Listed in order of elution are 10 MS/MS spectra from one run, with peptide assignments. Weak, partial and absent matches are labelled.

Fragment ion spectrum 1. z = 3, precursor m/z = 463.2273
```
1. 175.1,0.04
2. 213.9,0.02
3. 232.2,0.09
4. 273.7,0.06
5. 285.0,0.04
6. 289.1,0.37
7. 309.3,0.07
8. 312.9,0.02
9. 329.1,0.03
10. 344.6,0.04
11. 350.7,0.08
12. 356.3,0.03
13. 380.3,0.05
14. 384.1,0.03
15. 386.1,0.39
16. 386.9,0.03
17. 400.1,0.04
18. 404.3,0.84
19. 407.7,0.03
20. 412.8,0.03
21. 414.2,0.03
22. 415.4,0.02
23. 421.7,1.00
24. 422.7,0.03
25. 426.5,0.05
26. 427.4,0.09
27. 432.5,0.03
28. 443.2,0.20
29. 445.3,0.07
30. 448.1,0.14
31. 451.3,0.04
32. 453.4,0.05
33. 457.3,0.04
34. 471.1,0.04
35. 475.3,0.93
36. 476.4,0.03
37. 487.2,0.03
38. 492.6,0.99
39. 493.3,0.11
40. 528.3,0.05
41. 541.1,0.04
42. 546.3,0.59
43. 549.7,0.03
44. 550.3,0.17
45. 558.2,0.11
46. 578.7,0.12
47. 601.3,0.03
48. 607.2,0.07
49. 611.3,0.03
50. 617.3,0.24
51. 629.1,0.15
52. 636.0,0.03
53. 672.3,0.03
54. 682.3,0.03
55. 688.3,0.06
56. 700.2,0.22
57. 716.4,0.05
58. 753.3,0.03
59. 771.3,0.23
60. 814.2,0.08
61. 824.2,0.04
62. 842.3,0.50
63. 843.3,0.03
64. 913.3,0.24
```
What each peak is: 175.1 y1 +R | 232.2 y2 +G | 289.1 y3 +G | 404.3 y4 +D | 475.3 y5 +A | 546.3 y6 +A | 617.3 y7 +A | 688.3 y8 +A | 380.3 y9^2+ +A | 451.3 y11^2+ +AA | 487.2 b6 | 558.2 b7 +A | 629.1 b8 +A | 700.2 b9 +A | 350.7 b9^2+ | 771.3 b10 +A | 386.1 b10^2+ | 842.3 b11 +A | 421.7 b11^2+ | 913.3 b12 +A | 492.6 b13^2+ +A | 578.7 b15^2+ +DG | 528.3 y6-H2O | 448.1 b12-H2O^2+ | 476.4 y5 isotope | 843.3 b11 isotope
Possible peptides:
1. VGDSGAAAAAAAADGGR (90%)

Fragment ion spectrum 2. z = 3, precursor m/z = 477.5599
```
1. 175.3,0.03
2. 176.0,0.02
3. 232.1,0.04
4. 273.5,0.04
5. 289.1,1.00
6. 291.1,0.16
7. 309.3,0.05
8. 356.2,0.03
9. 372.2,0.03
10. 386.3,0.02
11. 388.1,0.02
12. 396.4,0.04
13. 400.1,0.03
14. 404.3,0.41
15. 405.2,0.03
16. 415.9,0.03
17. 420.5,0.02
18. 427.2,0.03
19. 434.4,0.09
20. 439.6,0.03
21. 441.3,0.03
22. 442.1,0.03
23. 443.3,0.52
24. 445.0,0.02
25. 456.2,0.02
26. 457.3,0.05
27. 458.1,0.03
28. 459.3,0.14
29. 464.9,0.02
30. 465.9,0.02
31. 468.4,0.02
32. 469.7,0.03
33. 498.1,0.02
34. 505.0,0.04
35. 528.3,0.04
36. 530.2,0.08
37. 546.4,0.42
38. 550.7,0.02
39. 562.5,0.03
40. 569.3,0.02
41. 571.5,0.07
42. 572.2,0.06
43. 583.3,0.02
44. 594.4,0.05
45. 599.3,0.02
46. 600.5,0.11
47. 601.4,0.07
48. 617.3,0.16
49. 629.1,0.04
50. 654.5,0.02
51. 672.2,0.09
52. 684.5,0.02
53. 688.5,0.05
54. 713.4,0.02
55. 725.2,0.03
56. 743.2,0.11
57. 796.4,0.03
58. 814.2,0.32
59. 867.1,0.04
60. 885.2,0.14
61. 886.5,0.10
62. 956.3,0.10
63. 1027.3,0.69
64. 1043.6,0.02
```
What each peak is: 232.1 y2 +GR | 289.1 y3 +G | 404.3 y4 +D | 546.4 y6 +AA | 617.3 y7 +A | 688.5 y8 +A | 415.9 y10^2+ +AA | 1043.6 y13 +AAA | 550.7 y14^2+ +G | 594.4 y15^2+ +S | 388.1 b5 | 459.3 b6 +A | 530.2 b7 +A | 672.2 b9 +AA | 743.2 b10 +A | 814.2 b11 +A | 885.2 b12 +A | 443.3 b12^2+ | 956.3 b13 +A | 1027.3 b14 +A | 600.5 b16^2+ +DG | 528.3 y6-H2O | 434.4 b12-H2O^2+ | 405.2 y4 isotope
Possible peptides:
1. GGESGAAAAAAAAADGGR (95%)
2. GGDSAAAAAAAAAADGGR (5%)

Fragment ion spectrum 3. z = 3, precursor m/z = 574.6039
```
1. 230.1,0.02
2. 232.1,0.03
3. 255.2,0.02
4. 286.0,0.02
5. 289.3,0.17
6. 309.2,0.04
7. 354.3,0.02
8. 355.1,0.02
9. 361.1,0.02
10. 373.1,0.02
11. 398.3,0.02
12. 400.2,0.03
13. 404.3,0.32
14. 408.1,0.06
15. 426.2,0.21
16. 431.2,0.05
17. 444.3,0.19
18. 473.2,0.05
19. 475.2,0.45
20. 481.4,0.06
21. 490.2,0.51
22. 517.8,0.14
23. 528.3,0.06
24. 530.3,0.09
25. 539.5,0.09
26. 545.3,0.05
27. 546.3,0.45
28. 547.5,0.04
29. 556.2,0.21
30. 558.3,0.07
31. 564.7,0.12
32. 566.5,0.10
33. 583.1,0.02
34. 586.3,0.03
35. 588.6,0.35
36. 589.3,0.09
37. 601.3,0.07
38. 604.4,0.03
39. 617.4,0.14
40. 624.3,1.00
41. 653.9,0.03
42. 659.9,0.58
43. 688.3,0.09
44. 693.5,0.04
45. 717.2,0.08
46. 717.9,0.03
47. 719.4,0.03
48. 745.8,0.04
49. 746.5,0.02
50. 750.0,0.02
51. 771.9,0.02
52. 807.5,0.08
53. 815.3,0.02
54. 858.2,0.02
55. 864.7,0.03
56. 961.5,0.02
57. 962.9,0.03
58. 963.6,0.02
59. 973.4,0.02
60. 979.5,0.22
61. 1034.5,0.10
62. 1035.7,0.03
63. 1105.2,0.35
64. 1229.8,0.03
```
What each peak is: 232.1 y2 +GR | 289.3 y3 +G | 404.3 y4 +D | 475.2 y5 +A | 546.3 y6 +A | 617.4 y7 +A | 309.2 y7^2+ | 688.3 y8 +A | 1034.5 b12 | 517.8 b12^2+ | 588.6 b14^2+ +AA | 624.3 b15^2+ +A | 659.9 b16^2+ +A | 717.2 b17^2+ +D | 528.3 y6-H2O | 547.5 y6 isotope
Possible peptides:
1. RGYGGDSGAAAAAAAADGGR (60%)
2. GGYGGLAGGSDAAAAAADGGR (35%)

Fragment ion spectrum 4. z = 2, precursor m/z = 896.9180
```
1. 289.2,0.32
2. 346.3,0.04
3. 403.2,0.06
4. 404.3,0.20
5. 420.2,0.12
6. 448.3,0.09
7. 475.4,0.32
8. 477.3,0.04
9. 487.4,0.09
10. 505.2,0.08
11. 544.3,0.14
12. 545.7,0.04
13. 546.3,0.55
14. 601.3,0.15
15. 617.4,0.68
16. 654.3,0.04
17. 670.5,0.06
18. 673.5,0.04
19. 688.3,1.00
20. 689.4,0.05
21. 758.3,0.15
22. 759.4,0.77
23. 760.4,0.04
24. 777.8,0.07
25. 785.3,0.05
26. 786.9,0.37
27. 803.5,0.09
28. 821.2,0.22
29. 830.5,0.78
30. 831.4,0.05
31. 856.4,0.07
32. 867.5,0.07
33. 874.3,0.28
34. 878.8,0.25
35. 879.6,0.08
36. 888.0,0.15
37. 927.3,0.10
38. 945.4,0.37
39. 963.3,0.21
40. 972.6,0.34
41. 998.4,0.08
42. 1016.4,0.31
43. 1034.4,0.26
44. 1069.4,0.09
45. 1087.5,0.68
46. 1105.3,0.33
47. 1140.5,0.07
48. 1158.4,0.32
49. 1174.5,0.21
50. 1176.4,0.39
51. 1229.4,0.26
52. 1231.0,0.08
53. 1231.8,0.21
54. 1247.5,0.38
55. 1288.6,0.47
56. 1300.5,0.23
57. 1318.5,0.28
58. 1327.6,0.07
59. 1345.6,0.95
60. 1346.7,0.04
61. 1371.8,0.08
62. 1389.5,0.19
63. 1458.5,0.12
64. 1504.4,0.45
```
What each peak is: 289.2 y3 +GGR | 404.3 y4 +D | 475.4 y5 +A | 546.3 y6 +A | 617.4 y7 +A | 688.3 y8 +A | 759.4 y9 +A | 830.5 y10 +A | 972.6 y12 +AA | 786.9 y19^2+ | 821.2 b9 | 963.3 b11 +AA | 1034.4 b12 +A | 1105.3 b13 +A | 1176.4 b14 +A | 1247.5 b15 +A | 1318.5 b16 +A | 1389.5 b17 +A | 670.5 y8-H2O | 803.5 b9-H2O | 874.3 b10-H2O | 945.4 b11-H2O | 1016.4 b12-H2O | 1087.5 b13-H2O | 1229.4 b15-H2O | 1300.5 b16-H2O | 1371.8 b17-H2O | 888.0 prec-H2O^2+ | 689.4 y8 isotope | 760.4 y9 isotope | 831.4 y10 isotope
Possible peptides:
1. YGRGGDSGAAAAAAAAADGGR (99%)

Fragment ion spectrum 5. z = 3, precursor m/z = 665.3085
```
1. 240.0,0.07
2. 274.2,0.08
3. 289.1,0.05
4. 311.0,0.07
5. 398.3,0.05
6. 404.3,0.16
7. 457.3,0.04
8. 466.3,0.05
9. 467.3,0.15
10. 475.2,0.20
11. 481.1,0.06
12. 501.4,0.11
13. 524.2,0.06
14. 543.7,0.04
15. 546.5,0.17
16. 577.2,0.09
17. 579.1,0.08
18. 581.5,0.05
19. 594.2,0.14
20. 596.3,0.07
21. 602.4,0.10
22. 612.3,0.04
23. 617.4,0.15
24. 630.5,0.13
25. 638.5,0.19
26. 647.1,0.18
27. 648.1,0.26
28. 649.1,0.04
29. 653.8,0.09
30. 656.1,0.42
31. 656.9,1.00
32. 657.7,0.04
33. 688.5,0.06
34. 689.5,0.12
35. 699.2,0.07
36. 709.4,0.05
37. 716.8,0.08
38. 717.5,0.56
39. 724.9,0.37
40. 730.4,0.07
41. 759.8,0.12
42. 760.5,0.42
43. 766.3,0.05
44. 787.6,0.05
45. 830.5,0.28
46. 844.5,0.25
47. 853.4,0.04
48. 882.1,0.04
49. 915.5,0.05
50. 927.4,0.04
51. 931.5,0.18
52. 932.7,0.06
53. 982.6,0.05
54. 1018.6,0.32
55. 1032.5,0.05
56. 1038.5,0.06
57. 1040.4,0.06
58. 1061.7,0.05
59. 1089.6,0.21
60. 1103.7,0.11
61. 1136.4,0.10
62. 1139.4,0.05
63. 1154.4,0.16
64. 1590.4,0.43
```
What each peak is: 289.1 y3 +GGR | 404.3 y4 +D | 475.2 y5 +A | 546.5 y6 +A | 617.4 y7 +A | 716.8 y18^2+ | 653.8 b17^2+ | 689.5 b18^2+ +A | 724.9 b19^2+ +A | 760.5 b20^2+ +A | 853.4 b22^2+ +AD | 882.1 b23^2+ +G | 457.3 y5-H2O | 931.5 y23-H2O^2+ | 844.5 b22-H2O^2+ | 830.5 y10 or y21^2+
Possible peptides:
1. GGYGGLGGGGDSSAAAAAAAADGGR (90%)

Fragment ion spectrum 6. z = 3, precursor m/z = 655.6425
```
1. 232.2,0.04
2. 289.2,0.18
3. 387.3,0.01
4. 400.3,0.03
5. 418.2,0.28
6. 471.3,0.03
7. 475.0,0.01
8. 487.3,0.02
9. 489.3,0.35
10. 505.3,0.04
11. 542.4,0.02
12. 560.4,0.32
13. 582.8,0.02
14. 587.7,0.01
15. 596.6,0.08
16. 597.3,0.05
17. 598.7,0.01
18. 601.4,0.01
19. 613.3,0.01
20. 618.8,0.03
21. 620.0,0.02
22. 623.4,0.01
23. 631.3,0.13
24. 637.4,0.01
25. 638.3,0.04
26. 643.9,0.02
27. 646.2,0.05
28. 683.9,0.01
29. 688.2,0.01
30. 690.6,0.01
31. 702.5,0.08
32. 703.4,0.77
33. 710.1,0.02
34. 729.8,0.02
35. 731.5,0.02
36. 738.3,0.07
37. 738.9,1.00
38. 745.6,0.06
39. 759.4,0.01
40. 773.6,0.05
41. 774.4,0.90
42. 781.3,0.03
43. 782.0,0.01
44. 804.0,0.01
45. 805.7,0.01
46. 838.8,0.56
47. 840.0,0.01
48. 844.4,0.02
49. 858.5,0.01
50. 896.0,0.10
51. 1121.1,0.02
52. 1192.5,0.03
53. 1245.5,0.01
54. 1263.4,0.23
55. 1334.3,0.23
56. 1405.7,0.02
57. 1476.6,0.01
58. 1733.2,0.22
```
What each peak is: 232.2 y2 +GR | 289.2 y3 +G | 418.2 y4 +E | 489.3 y5 +A | 560.4 y6 +A | 631.3 y7 +A | 773.6 y9 +AA | 505.3 b6 | 1192.5 b15 | 1263.4 b16 +A | 1334.3 b17 +A | 1405.7 b18 +A | 703.4 b18^2+ | 738.9 b19^2+ +A | 774.4 b20^2+ +A | 838.8 b21^2+ +E | 896.0 b23^2+ +GG | 400.3 y4-H2O | 471.3 y5-H2O | 729.8 b19-H2O^2+
Possible peptides:
1. GGYGGLGGGSDTAAAAAAAAEGGR (90%)

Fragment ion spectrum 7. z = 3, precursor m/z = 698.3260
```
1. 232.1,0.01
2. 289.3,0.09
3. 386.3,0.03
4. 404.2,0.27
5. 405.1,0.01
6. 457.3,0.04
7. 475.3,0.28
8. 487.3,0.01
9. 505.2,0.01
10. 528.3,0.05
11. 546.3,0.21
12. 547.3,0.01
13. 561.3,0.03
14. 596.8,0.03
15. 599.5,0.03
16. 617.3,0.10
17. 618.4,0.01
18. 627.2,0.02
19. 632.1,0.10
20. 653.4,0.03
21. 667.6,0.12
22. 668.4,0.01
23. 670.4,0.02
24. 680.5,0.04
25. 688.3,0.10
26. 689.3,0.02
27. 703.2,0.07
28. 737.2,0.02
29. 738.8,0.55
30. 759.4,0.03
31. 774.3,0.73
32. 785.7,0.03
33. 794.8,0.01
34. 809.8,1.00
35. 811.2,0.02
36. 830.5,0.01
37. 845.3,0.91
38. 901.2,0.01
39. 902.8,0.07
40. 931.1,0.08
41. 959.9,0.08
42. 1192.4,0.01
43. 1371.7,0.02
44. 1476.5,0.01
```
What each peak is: 289.3 y3 +GGR | 404.2 y4 +D | 475.3 y5 +A | 546.3 y6 +A | 617.3 y7 +A | 688.3 y8 +A | 759.4 y9 +A | 561.3 b13^2+ | 596.8 b14^2+ +A | 632.1 b15^2+ +A | 667.6 b16^2+ +A | 703.2 b17^2+ +A | 738.8 b18^2+ +A | 774.3 b19^2+ +A | 809.8 b20^2+ +A | 845.3 b21^2+ +A | 902.8 b22^2+ +D | 959.9 b24^2+ +GG | 386.3 y4-H2O | 457.3 y5-H2O | 528.3 y6-H2O | 405.1 y4 isotope | 547.3 y6 isotope | 618.4 y7 isotope | 689.3 y8 isotope
Possible peptides:
1. GGYGGLGRGGDSSAAAAAAAADGGR (80%)
2. GGYGRLGGGGDSSAAAAAAAADGGR (10%)

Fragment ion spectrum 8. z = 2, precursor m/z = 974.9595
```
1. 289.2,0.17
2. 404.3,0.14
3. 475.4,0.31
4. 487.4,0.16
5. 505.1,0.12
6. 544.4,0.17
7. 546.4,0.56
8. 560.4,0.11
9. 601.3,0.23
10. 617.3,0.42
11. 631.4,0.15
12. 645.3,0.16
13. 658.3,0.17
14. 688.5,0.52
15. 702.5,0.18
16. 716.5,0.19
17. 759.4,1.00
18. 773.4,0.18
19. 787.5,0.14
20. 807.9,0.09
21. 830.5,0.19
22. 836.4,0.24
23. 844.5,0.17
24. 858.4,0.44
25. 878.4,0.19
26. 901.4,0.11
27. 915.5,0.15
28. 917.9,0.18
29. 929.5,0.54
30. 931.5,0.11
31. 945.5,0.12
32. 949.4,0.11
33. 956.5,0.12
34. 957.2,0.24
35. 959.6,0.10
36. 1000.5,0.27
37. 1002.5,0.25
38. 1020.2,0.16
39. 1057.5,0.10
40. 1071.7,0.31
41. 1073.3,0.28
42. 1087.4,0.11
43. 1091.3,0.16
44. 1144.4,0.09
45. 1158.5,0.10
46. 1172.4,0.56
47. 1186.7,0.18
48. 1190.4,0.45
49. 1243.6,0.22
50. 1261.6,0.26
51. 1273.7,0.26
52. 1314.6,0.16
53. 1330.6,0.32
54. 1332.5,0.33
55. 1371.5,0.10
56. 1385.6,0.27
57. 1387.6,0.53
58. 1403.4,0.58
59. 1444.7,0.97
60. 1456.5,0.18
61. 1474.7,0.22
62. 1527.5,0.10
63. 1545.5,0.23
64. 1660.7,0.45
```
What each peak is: 289.2 y3 +GGR | 404.3 y4 +D | 475.4 y5 +A | 546.4 y6 +A | 617.3 y7 +A | 688.5 y8 +A | 759.4 y9 +A | 830.5 y10 +A | 901.4 y11 +A | 1071.7 y13 +VA | 1186.7 y14 +D | 1273.7 y15 +S | 1330.6 y16 +G | 1387.6 y17 +G | 1444.7 y18 +G | 807.9 y20^2+ +GL | 836.4 y21^2+ +G | 917.9 y22^2+ +Y | 505.1 b6 | 878.4 b11 | 1190.4 b15 | 1261.6 b16 +A | 1332.5 b17 +A | 1403.4 b18 +A | 1474.7 b19 +A | 1660.7 b21 +AD | 544.4 b7-H2O | 601.3 b8-H2O | 658.3 b9-H2O | 1243.6 b16-H2O | 1314.6 b17-H2O | 1385.6 b18-H2O
Possible peptides:
1. GGYGGLGGGSDVAAAAAAAADGGR (95%)

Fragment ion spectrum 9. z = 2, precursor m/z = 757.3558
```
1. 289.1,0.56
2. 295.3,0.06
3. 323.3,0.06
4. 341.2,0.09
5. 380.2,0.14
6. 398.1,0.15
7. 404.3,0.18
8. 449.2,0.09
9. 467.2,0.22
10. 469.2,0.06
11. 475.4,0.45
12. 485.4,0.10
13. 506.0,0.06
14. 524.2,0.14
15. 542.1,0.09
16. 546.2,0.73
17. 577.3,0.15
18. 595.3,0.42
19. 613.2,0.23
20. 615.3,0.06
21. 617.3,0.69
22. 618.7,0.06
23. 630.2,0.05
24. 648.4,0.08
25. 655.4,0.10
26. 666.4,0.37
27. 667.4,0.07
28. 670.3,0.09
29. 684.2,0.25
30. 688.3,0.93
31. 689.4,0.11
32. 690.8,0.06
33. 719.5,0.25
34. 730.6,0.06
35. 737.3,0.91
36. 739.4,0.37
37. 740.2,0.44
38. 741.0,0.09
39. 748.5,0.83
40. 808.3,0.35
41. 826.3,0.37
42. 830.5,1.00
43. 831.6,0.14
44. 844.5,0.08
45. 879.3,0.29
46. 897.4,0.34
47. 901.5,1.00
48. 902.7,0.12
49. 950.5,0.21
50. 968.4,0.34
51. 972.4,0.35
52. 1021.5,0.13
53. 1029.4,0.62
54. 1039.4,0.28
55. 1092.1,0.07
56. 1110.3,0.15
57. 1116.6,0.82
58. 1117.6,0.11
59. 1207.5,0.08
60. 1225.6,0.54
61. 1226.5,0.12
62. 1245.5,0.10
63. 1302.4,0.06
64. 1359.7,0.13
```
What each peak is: 289.1 y3 +GGR | 404.3 y4 +D | 546.2 y6 +AA | 617.3 y7 +A | 688.3 y8 +A | 830.5 y10 +AA | 901.5 y11 +A | 972.4 y12 +A | 1029.4 y13 +G | 1116.6 y14 +S | 1245.5 y15 +E | 1359.7 y17 +GG | 398.1 b5 | 485.4 b6 +S | 542.1 b7 +G | 613.2 b8 +A | 684.2 b9 +A | 826.3 b11 +AA | 897.4 b12 +A | 968.4 b13 +A | 1039.4 b14 +A | 1225.6 b16 +AD | 670.3 y8-H2O | 380.2 b5-H2O | 467.2 b6-H2O | 524.2 b7-H2O | 737.3 b10-H2O | 879.3 b12-H2O | 950.5 b13-H2O | 1021.5 b14-H2O | 1207.5 b16-H2O | 748.5 prec-H2O^2+ | 689.4 y8 isotope | 831.6 y10 isotope | 902.7 y11 isotope | 1117.6 y14 isotope | 1226.5 b16 isotope
Possible peptides:
1. GPGGESGAAAAAAAADGGR (99%)

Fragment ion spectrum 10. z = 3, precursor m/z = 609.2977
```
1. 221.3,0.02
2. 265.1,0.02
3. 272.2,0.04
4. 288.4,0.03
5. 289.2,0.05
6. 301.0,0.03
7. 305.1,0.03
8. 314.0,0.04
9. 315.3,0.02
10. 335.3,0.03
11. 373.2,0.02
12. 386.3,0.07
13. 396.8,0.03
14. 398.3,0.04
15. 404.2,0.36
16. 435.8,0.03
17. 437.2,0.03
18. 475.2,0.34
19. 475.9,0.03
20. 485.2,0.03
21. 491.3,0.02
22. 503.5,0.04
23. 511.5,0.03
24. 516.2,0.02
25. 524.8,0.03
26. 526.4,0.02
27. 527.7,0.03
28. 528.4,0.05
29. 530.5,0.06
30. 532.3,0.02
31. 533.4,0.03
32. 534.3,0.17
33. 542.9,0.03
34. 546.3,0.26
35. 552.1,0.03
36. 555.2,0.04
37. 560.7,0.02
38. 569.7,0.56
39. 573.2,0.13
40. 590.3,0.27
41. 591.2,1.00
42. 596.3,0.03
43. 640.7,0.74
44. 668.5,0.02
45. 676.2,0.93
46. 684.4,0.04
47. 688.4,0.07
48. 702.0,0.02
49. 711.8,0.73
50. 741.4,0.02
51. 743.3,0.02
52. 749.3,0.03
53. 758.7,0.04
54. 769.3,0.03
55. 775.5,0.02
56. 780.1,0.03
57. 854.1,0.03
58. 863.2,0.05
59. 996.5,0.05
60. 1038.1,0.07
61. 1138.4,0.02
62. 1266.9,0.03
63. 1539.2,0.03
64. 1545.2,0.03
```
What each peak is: 289.2 y3 +GGR | 404.2 y4 +D | 475.2 y5 +A | 546.3 y6 +A | 688.4 y8 +AA | 780.1 y20^2+ | 996.5 b13 | 534.3 b14^2+ +A | 569.7 b15^2+ +A | 640.7 b17^2+ +AA | 676.2 b18^2+ +A | 711.8 b19^2+ +A | 272.2 y3-NH3 | 528.4 y6-H2O | 741.4 y9-H2O | 596.3 b16-H2O^2+
Possible peptides:
1. LGPGGESGGAAAAAAAAAADGGR (90%)

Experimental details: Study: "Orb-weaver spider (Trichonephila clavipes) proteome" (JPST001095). The sample derives from Trichonephila clavipes. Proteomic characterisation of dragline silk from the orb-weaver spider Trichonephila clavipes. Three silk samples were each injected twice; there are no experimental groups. Protein digestion was performed with trypsin. Mass spectrometer used: LTQ Orbitrap. MS2 resolution: low (0.5 m/z tolerance).